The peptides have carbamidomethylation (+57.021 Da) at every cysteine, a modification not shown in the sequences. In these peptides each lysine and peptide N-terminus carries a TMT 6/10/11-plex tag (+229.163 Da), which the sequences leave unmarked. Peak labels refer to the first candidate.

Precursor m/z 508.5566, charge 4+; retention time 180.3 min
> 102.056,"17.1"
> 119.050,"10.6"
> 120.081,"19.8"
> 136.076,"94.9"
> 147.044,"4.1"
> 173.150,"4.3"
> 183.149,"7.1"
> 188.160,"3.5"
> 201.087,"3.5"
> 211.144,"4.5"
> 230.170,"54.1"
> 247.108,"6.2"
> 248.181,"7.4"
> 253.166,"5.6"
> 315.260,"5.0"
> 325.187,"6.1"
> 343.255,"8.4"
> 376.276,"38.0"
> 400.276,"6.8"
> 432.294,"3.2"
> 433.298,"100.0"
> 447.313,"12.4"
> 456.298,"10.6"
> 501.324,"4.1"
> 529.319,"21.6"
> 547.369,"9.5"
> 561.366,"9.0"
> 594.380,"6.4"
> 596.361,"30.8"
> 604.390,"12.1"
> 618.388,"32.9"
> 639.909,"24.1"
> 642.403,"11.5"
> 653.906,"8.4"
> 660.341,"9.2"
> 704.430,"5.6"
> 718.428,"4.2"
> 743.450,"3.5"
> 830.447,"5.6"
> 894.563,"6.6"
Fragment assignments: 376.276 -> y1; 433.298 -> y2; 596.361 -> y3; 343.255 -> b1; 400.276 -> b2; 529.319 -> b3; 642.403 -> b4; 456.298 -> b6²⁺; 561.366 -> b8²⁺; 618.388 -> b9²⁺; 653.906 -> b10²⁺; 718.428 -> b11²⁺; 894.563 -> b6-NH3; 315.260 -> a1; 501.324 -> a3; 183.149 -> internal PL-CO; 201.087 -> internal AE; 211.144 -> internal PL; 325.187 -> internal PLN; 102.056 -> imm. E; 136.076 -> imm. Y; 230.170 -> intact tag
First choice: LGEILRPLNAEYGK, high, 99%
Elemental formula: C87[13C]8H157N21[15N]2O25; Intensity explained: 76%; Bond coverage: 11 of 13; From protein: Photosystem II reaction center protein H (psbH, Q4G3C2); Protein's organism: Emiliania huxleyi; Precursor neutral mass: 2030.197 Da; Order taken from the database: L5-R6, P7-L8

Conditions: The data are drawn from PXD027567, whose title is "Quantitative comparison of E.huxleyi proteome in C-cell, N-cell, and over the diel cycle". Species: Emiliania huxleyi. Proteolysis: trypsin. Tandem mass spectra were obtained on Q Exactive HF by means of HCD fragmentation.